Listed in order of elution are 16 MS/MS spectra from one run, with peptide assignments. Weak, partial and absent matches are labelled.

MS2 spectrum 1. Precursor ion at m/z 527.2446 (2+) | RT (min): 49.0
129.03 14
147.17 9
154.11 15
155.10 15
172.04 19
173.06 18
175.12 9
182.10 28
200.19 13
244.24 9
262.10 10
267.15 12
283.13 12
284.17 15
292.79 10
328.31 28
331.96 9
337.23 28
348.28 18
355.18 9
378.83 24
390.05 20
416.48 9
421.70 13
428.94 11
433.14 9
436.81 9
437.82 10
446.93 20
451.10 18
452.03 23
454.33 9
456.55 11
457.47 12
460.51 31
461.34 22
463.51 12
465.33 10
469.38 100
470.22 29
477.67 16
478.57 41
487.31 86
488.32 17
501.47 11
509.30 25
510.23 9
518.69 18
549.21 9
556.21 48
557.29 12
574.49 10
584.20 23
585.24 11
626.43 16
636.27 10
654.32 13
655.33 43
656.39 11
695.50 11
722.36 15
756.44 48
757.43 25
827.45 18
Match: QATVS[Phospho]PNTR [98%]
Modified residues: phosphorylation on S5
Monoisotopic mass: 1052.4652 Da
Mass error: +9.0 ppm
Protein match: Zinc finger protein MSN4 (MSN4, P33749)
Peak annotations: y(1)+ (175.12), y(3)+ (390.05), y(4)+ (487.31), y(4)++ (244.24), y(5)+ (654.32), b(2)+ (200.19), y(5)-H3PO4+ (556.21), y(6)-H3PO4+ (655.33), y(7)-H3PO4+ (756.44), y(8)-H3PO4+ (827.45), b(2)-H2O+ (182.10), b(3)-H2O+ (283.13), b(3)-NH3+ (284.17), b(5)-H3PO4+ (469.38), b(5)-H2O+ (549.21), a(2)+ (172.04), prec-H3PO4++ (478.57), b(5)-H3PO4+ isotope (470.22), y(4)+ isotope (488.32), y(5)-H3PO4+ isotope (557.29), y(6)-H3PO4+ isotope (656.39), y(7)-H3PO4+ isotope (757.43)

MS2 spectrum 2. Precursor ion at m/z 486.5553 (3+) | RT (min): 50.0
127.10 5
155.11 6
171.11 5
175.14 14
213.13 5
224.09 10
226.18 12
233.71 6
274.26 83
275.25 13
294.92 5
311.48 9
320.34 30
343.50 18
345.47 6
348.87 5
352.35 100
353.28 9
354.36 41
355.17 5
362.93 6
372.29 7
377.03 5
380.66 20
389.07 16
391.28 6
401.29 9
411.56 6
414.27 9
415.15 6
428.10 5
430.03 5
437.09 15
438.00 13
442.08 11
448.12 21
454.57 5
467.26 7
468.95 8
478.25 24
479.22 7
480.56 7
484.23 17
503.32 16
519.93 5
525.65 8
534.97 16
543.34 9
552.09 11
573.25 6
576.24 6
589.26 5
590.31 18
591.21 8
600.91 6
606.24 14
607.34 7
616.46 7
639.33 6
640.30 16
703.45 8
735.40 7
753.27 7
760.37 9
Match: QESRSS[Phospho]LSNDVR [55%] or QESRS[Phospho]SLSNDVR [35%]
The doubt is over which residue is modified.
Protein match: ADP-ribosylation factor guanine nucleotide-exchange factor SEC7 (SEC7, P11075)
Peak annotations, assuming the first: y(1)+ (175.14), y(2)+ (274.26), y(4)+ (503.32), y(5)+ (590.31), y(6)+ (703.45), y(6)++ (352.35), y(10)++ (600.91), b(8)++ (478.25), y(5)-NH3+ (573.25), y(11)-H3PO4++ (616.46), b(4)-NH3+ (484.23), y(5)+ isotope (591.21)

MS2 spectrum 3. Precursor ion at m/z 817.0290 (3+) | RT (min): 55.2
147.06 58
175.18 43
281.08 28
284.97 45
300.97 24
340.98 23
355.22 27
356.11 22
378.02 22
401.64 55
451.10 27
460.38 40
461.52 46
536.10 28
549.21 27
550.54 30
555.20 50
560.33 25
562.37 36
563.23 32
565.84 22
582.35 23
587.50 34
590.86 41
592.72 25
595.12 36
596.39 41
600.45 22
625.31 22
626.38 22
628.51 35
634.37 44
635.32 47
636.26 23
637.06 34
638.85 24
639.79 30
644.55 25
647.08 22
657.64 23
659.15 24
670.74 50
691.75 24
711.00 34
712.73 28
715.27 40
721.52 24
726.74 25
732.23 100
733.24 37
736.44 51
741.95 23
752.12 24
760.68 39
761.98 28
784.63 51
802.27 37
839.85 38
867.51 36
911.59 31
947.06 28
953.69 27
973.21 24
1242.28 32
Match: KRPTS[Phospho]PSISGSGSGGNS[Phospho]PSSSAGAR [20%] or KRPTSPSISGS[Phospho]GSGGNS[Phospho]PSSSAGAR [15%] or KRPTSPSIS[Phospho]GSGSGGNS[Phospho]PSSSAGAR [15%] or KRPTSPSISGSGS[Phospho]GGNS[Phospho]PSSSAGAR [10%]
The doubt is over which residue is modified.
Peak annotations, assuming the first: y(1)+ (175.18), y(5)+ (461.52), y(7)+ (635.32), y(8)+ (732.23), y(17)++ (752.12), y(14)-H3PO4++ (587.50), b(7)-H3PO4+ (736.44), b(16)-H3PO4++ or b(24)-H3PO4+++ (726.74), prec-H3PO4+++ (784.63), y(8)+ isotope (733.24)

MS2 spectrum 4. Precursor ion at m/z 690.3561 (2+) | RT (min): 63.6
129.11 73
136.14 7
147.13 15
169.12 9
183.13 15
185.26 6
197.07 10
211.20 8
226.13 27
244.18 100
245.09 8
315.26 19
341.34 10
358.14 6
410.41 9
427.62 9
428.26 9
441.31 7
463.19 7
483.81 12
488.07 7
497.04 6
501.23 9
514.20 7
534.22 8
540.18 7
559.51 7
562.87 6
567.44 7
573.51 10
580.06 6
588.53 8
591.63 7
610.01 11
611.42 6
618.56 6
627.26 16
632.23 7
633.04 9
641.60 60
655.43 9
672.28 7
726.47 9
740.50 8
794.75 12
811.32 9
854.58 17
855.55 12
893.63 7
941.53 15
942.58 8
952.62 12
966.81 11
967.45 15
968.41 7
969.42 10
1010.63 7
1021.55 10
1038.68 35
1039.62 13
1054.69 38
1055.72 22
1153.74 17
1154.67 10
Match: KVLS[Phospho]SNGGEIAPK [90%] or KVLSS[Phospho]NGGEIAPK [5%]
The doubt is over which residue is modified.
Modified residues: phosphorylation on S4
Monoisotopic mass: 1378.6857 Da
Mass error: +8.6 ppm
Protein match: Quinidine resistance protein 3 (QDR3, P38227)
Peak annotations, assuming the first: y(1)+ (147.13), y(2)+ (244.18), y(3)+ (315.26), y(4)+ (428.26), b(3)+ (341.34), b(9)+ (952.62), y(1)-H2O+ (129.11), y(2)-H2O+ (226.13), y(10)-H3PO4+ (941.53), y(10)-H2O+ (1021.55), y(11)-H3PO4+ (1054.69), y(12)-H3PO4+ (1153.74), b(2)-NH3+ (211.20), b(6)-H3PO4+ (611.42), b(11)-H3PO4+ (1038.68), a(5)+ (567.44), b(4)-H3PO4+ or y(4)-H2O+ (410.41), b(9)-H3PO4+ or y(9)-H2O+ (854.58), prec-H3PO4++ (641.60), y(10)-H3PO4+ isotope (942.58), y(11)-H3PO4+ isotope (1055.72), y(12)-H3PO4+ isotope (1154.67)

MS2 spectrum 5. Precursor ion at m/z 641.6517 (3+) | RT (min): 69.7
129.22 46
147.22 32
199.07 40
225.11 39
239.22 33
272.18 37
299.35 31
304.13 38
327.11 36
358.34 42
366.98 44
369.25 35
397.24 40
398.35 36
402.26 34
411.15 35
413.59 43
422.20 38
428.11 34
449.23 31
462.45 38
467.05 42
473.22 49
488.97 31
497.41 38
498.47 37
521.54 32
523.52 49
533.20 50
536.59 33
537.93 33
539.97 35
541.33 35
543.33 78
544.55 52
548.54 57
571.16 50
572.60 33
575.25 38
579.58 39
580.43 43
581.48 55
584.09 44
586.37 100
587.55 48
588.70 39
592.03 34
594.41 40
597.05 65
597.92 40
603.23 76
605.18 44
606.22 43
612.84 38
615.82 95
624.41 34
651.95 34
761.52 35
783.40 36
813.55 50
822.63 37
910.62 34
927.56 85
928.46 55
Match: HSATPTS[Phospho]PHNNIALINR [80%] or HSATPT[Phospho]SPHNNIALINR [10%] or HSAT[Phospho]PTSPHNNIALINR [10%]
The doubt is over which residue is modified.
Protein match: Target of rapamycin complex 2 subunit AVO2 (AVO2, Q04749)
Peak annotations, assuming the first: y(3)+ (402.26), y(5)+ (586.37), y(7)+ (813.55), y(8)+ (927.56), y(9)++ (533.20), y(10)++ (581.48), b(2)+ (225.11), b(4)+ (397.24), b(11)++ (612.84), b(14)++ (761.52), y(5)+ isotope (587.55), y(8)+ isotope (928.46)

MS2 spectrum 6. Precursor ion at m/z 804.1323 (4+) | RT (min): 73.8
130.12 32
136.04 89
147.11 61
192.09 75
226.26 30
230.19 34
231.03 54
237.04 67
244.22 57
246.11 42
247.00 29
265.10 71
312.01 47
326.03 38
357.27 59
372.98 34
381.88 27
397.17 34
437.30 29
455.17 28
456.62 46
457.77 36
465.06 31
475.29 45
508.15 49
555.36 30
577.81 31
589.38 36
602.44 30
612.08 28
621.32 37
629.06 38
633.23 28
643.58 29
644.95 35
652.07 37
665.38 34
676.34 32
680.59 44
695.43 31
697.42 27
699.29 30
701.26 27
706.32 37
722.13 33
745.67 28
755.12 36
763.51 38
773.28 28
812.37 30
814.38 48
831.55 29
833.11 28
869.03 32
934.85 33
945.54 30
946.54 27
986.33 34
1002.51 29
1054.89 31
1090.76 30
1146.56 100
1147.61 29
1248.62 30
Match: YTDQITEYNNNRIENAQGSGNNQNTQVK [99%]
Modified residues: none
Monoisotopic mass: 3212.4719 Da
Mass error: +8.8 ppm
Protein match: tRNA ligase (TRL1, P09880)
Peak annotations: y(1)+ (147.11), y(2)+ (246.11), y(4)+ (475.29), y(5)+ (589.38), y(8)+ (945.54), y(9)+ (1002.51), y(11)+ (1146.56), y(18)++ (986.33), b(2)+ (265.10), b(4)+ (508.15), b(5)+ (621.32), b(15)++ (934.85), a(2)+ (237.04), y(7)+ or y(22)+++ (831.55), Imm-Y (136.04), y(11)+ isotope (1147.61)

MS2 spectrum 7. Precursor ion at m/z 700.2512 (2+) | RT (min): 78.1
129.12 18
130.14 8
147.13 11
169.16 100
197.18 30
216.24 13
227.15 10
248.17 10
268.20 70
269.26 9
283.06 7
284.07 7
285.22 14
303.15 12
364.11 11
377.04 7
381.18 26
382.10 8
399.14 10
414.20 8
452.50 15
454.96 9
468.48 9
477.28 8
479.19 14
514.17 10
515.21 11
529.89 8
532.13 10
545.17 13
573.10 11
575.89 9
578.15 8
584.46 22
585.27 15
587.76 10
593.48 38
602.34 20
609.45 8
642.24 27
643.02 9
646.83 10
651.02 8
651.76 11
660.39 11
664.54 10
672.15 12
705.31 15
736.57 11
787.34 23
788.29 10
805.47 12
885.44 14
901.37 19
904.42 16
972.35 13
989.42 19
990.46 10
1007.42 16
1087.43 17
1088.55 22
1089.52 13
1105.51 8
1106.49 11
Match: PVSDS[Phospho]GFDNSS[Phospho]K [45%] or PVSDS[Phospho]GFDNS[Phospho]SK [25%] or PVS[Phospho]DSGFDNSS[Phospho]K [15%] or PVS[Phospho]DSGFDNS[Phospho]SK [10%]
The doubt is over which residue is modified.
Protein match: Uridine permease (FUI1, P38196)
Peak annotations, assuming the first: y(1)+ (147.13), y(4)+ (515.21), y(10)++ (602.34), b(2)+ (197.18), b(3)+ (284.07), b(4)+ (399.14), b(8)+ (885.44), y(1)-H2O+ (129.12), y(2)-H3PO4+ (216.24), y(3)-H3PO4+ (303.15), y(5)-H3PO4+ (532.13), y(10)-H3PO4+ (1105.51), y(10)-H2O++ (593.48), b(4)-H2O+ (381.18), b(8)-H3PO4+ (787.34), b(9)-H3PO4+ (901.37), a(2)+ (169.16), b(4)-H2O+ isotope (382.10), b(8)-H3PO4+ isotope (788.29)

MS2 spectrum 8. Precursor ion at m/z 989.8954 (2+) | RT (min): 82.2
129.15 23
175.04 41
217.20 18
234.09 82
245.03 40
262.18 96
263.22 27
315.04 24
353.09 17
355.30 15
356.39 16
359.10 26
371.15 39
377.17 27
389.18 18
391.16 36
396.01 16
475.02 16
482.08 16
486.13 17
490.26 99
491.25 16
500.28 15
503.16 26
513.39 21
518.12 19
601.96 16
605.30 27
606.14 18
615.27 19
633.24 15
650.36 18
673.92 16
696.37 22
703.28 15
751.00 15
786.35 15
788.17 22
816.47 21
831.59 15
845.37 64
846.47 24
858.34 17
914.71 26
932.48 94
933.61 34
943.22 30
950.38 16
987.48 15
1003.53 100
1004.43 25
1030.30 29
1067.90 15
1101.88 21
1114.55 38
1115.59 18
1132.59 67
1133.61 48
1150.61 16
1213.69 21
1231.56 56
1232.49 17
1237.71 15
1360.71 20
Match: NFDGSEVEASGNS[Phospho]DVESR [95%]
Modified residues: phosphorylation on S13
Monoisotopic mass: 1977.7589 Da
Mass error: +8.8 ppm
Protein match: Ubiquitin-like-specific protease 1 (ULP1, Q02724)
Peak annotations: y(1)+ (175.04), y(2)+ (262.18), y(3)+ (391.16), y(4)+ (490.26), y(5)+ (605.30), y(8)+ (943.22), y(9)+ (1030.30), b(3)+ (377.17), b(6)+ (650.36), y(8)-H3PO4+ (845.37), y(9)-H3PO4+ (932.48), y(10)-H3PO4+ (1003.53), y(11)-H3PO4+ (1132.59), y(12)-H3PO4+ (1231.56), y(13)-H3PO4+ (1360.71), b(3)-H2O+ (359.10), b(5)-H2O+ (503.16), b(6)-NH3+ (633.24), a(2)+ (234.09), b(2)-NH3+ or y(2)-NH3+ (245.03), y(4)+ isotope (491.25), y(8)-H3PO4+ isotope (846.47), y(9)-H3PO4+ isotope (933.61), y(10)-H3PO4+ isotope (1004.43), y(11)-H3PO4+ isotope (1133.61), y(12)-H3PO4+ isotope (1232.49)

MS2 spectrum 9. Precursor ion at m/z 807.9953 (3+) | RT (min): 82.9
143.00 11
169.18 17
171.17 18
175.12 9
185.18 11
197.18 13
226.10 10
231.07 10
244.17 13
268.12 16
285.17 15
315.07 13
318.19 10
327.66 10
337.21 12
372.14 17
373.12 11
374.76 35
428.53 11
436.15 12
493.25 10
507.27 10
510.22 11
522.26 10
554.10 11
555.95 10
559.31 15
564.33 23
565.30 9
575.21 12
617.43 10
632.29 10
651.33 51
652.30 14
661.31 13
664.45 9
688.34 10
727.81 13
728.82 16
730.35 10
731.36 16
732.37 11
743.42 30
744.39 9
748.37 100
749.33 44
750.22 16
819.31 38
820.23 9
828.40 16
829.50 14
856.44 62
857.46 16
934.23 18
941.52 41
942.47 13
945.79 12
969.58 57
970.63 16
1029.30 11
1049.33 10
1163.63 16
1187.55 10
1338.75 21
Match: VANEET[Phospho]DTATFNDDAPSGATC[Carbamidomethyl]R [45%] or VANEETDTAT[Phospho]FNDDAPSGATC[Carbamidomethyl]R [30%] or VANEETDT[Phospho]ATFNDDAPSGATC[Carbamidomethyl]R [25%]
The doubt is over which residue is modified.
Protein match: ERAD-associated E3 ubiquitin-protein ligase DOA10 (SSM4, P40318)
Peak annotations, assuming the first: y(1)+ (175.12), y(3)+ (436.15), y(4)+ (507.27), y(5)+ (564.33), y(6)+ (651.33), y(7)+ (748.37), y(7)++ (374.76), y(8)+ (819.31), y(10)+ (1049.33), y(11)+ (1163.63), b(2)+ (171.17), b(3)+ (285.17), y(2)-NH3+ (318.19), y(7)-H2O+ (730.35), y(7)-NH3+ (731.36), b(3)-NH3+ (268.12), y(5)+ isotope (565.30), y(6)+ isotope (652.30), y(7)+ isotope (749.33), y(8)+ isotope (820.23)

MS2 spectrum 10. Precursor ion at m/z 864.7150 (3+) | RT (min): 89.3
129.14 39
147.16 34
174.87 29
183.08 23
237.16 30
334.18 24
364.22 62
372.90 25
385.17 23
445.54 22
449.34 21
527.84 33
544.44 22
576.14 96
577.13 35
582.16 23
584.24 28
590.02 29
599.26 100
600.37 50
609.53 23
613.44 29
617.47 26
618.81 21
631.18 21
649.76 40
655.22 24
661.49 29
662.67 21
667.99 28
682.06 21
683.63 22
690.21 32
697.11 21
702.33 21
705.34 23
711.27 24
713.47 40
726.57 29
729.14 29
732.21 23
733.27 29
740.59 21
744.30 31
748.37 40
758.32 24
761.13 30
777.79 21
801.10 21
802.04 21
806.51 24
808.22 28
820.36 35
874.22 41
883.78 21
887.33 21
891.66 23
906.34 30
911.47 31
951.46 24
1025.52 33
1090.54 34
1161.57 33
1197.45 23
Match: T[Phospho]YSLHEPTDAVHANIDTAPDGC[Carbamidomethyl]K [80%] or TYS[Phospho]LHEPTDAVHANIDTAPDGC[Carbamidomethyl]K [15%]
The doubt is over which residue is modified.
Protein match: Major facilitator superfamily domain-containing protein YCR023C (YCR023C, P25351)
Peak annotations, assuming the first: y(1)+ (147.16), y(3)+ (364.22), y(5)+ (576.14), y(7)+ (748.37), y(10)+ (1090.54), y(11)+ (1161.57), y(12)++ (649.76), y(17)++ (891.66), y(19)+++ (683.63), y(1)-H2O+ (129.14), b(3)-H3PO4+ (334.18), b(5)-H3PO4+ (584.24), b(8)-H3PO4+ (911.47), b(16)-H3PO4++ (874.22), y(5)+ isotope (577.13)

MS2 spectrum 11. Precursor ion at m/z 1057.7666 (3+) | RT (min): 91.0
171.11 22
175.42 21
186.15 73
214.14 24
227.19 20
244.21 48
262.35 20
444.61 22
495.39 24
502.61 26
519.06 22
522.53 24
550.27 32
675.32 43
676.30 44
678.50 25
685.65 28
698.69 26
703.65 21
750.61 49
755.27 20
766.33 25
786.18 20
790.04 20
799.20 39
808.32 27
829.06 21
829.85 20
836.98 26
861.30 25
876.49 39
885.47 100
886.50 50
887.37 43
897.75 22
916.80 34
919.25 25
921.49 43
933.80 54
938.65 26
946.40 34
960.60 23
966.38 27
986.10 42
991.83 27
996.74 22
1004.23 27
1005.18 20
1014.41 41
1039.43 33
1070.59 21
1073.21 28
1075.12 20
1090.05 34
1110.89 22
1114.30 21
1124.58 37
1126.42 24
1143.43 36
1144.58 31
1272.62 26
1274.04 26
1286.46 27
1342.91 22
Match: NVDS[Phospho]DEYENHESDPTSEEEPLGVQESR [40%] or NVDSDEY[Phospho]ENHESDPTSEEEPLGVQESR [20%] or NVDSDEYENHES[Phospho]DPTSEEEPLGVQESR [15%] or NVDSDEYENHESDPTS[Phospho]EEEPLGVQESR [5%]
The doubt is over which residue is modified.
Protein match: Origin recognition complex subunit 6 (ORC6, P38826)
Peak annotations, assuming the first: y(4)+ (519.06), y(6)+ (675.32), y(8)+ (885.47), y(9)+ (1014.41), y(10)+ (1143.43), y(11)+ (1272.62), y(15)++ (836.98), y(18)+++ (676.30), b(2)+ (214.14), b(12)++ (750.61), b(15)-H2O++ (897.75), a(2)+ (186.15), a(8)+ or y(18)-H2O++ (1004.23), y(19)++ or b(18)-H2O++ (1070.59), y(8)+ isotope (886.50), y(10)+ isotope (1144.58)

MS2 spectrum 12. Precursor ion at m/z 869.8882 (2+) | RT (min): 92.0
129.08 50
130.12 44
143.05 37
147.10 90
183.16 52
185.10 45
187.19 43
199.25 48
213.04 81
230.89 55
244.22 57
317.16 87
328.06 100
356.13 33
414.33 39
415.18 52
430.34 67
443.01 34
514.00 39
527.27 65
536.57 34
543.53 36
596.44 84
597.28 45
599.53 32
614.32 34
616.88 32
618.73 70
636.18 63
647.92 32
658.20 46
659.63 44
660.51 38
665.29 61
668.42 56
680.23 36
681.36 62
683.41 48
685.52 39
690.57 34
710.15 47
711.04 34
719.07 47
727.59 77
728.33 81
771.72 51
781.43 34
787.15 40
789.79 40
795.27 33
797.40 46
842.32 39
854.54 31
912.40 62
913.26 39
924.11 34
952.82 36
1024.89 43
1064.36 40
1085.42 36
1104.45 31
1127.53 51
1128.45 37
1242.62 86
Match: VSPDDSQDNS[Phospho]PSLGIK [90%] or VSPDDSQDNSPS[Phospho]LGIK [10%]
The doubt is over which residue is modified.
Modified residues: phosphorylation on S10
Monoisotopic mass: 1737.7458 Da
Mass error: +9.2 ppm
Protein match: Sphingoid long chain base kinase 4 (LCB4, Q12246)
Peak annotations, assuming the first: y(1)+ (147.10), y(3)+ (317.16), y(4)+ (430.34), y(6)+ (614.32), y(7)+ (781.43), b(2)+ (187.19), y(1)-H2O+ (129.08), y(7)-H3PO4+ (683.41), y(8)-H3PO4+ (797.40), y(9)-H3PO4+ (912.40), y(11)-H3PO4+ (1127.53), y(12)-H3PO4+ (1242.62), y(9)-H3PO4+ isotope (913.26), y(11)-H3PO4+ isotope (1128.45)

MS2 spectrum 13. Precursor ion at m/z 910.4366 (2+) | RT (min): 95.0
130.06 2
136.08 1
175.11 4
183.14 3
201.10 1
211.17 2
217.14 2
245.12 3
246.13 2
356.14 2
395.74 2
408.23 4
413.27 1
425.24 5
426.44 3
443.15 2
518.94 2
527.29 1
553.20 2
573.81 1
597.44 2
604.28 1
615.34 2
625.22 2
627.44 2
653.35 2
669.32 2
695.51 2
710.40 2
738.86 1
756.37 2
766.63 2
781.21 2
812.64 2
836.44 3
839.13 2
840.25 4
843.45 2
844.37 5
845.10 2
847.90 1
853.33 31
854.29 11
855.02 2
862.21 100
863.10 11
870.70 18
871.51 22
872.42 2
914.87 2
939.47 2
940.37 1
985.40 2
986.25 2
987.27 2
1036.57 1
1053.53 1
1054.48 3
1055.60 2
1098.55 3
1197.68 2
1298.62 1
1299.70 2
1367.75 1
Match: RAQSTVLNS[Phospho]NPFYSR [50%] or RAQST[Phospho]VLNSNPFYSR [40%] or RAQS[Phospho]TVLNSNPFYSR [10%]
The doubt is over which residue is modified.
Protein match: Vacuolar amino acid transporter 4 (AVT4, P50944)
Peak annotations, assuming the first: y(1)+ (175.11), b(7)+ (756.37), b(8)+ (870.70), y(2)-NH3+ (245.12), y(3)-NH3+ (408.23), b(8)-NH3+ (853.33), b(9)-H3PO4+ (939.47), b(10)-H3PO4+ (1053.53), b(8)-NH3+ isotope (854.29)

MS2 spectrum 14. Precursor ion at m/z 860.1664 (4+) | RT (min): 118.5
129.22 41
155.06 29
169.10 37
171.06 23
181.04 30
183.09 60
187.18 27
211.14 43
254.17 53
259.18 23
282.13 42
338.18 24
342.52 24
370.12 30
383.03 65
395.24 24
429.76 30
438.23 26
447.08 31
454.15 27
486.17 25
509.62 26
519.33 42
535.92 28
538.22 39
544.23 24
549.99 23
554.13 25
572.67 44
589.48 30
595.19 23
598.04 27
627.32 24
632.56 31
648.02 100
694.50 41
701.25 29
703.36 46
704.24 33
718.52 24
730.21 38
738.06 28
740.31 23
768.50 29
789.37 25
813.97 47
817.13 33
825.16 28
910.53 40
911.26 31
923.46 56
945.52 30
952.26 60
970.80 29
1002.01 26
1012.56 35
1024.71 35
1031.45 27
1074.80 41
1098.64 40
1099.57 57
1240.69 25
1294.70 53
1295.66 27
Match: no confident match

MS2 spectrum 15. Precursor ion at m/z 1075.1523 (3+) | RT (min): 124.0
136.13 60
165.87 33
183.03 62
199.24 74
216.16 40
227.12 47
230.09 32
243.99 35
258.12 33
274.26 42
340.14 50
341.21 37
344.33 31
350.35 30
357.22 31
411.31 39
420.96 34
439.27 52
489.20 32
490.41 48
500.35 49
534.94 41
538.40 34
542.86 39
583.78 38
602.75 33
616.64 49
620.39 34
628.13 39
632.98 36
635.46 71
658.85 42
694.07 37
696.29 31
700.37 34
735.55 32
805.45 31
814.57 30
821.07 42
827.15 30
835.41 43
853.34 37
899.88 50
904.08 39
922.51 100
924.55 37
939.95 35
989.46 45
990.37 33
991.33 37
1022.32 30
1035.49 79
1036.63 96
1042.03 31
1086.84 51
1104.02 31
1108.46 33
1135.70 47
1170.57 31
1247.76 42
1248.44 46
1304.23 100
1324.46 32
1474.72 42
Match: NELMKTSC[Carbamidomethyl]GS[Phospho]PC[Carbamidomethyl]YAAPELVISAEPYEAR [50%] or NELMKTS[Phospho]C[Carbamidomethyl]GSPC[Carbamidomethyl]YAAPELVISAEPYEAR [20%] or NELMKTSC[Carbamidomethyl]GSPC[Carbamidomethyl]Y[Phospho]AAPELVISAEPYEAR [10%] or NELMKT[Phospho]SC[Carbamidomethyl]GSPC[Carbamidomethyl]YAAPELVISAEPYEAR [5%]
The doubt is over which residue is modified.
Protein match: Fatty acyl-CoA synthetase and RNA processing-associated kinase 1 (FRK1, Q03002)
Peak annotations, assuming the first: y(4)+ (538.40), y(5)+ (635.46), y(7)+ (835.41), y(8)+ (922.51), y(9)+ (1035.49), y(11)+ (1247.76), b(2)+ (243.99), b(3)+ (357.22), b(16)++ (924.55), b(15)-H3PO4++ (827.15), b(17)-H3PO4++ (939.95), a(2)+ (216.16), Imm-Y (136.13)

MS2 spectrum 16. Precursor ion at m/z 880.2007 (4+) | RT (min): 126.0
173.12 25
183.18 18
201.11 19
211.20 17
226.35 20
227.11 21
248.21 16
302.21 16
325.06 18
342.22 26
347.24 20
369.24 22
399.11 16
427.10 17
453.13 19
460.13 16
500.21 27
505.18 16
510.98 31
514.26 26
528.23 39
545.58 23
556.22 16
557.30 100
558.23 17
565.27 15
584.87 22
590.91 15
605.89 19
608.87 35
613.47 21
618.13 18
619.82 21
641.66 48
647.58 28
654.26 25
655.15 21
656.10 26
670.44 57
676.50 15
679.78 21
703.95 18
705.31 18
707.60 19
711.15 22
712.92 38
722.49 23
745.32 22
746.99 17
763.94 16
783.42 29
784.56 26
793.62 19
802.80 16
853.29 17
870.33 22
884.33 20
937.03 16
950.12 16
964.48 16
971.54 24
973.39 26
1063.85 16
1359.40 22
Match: TSHKMS[Phospho]PTSSIIGIPEDGELSGNQSTILPIVTK [40%] or T[Phospho]SHKMSPTSSIIGIPEDGELSGNQSTILPIVTK [10%] or TSHKMSPTSS[Phospho]IIGIPEDGELSGNQSTILPIVTK [10%] or TSHKMSPTS[Phospho]SIIGIPEDGELSGNQSTILPIVTK [10%]
The doubt is over which residue is modified.
Peak annotations, assuming the first: y(2)+ (248.21), y(3)+ (347.24), y(4)+ (460.13), y(5)+ (557.30), y(6)+ (670.44), y(7)+ (783.42), y(8)+ (884.33), y(9)+ (971.54), b(6)-H3PO4+ (654.26), y(5)+ isotope (558.23)

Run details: The sample was prepared from Saccharomyces cerevisiae. The digest was prepared with trypsin. Acquisition instrument: Orbitrap Fusion Lumos. Fragment m/z values are accurate only to about 0.5.